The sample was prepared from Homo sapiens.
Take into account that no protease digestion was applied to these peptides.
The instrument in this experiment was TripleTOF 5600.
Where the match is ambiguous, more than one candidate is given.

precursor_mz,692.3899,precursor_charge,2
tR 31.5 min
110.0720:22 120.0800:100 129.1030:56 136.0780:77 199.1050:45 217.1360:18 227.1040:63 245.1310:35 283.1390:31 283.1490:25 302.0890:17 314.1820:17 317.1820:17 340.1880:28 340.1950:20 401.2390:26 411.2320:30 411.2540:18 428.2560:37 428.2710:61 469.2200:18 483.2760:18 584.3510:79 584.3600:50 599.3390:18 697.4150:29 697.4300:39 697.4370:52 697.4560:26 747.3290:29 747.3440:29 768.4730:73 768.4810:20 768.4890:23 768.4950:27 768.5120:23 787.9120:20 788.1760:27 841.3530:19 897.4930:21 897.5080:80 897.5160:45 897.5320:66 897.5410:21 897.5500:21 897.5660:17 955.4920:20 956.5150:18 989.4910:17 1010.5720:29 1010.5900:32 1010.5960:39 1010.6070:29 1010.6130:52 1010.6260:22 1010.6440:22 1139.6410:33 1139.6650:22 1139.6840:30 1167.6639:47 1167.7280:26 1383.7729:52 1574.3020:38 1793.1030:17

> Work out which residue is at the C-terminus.
Glycine (G).

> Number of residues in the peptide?
It contains 13 residues.

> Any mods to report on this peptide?
None to report.

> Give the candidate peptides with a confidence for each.
FPELEALGVPRVG
Match confidence: very strong, 99%

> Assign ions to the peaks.
120.0800 (F immonium) | 217.1360 (a2) | 245.1310 (b2) | 314.1820 (y3-NH3) | 340.1880 (internal PEL) | 411.2320 (y4-NH3) | 584.3510 (y6) | 697.4370 (y7) | 768.4730 (y8) | 897.5160 (y9) | 956.5150 (b9) | 1010.5960 (y10) | 1139.6410 (y11) | 1383.7729 (precursor)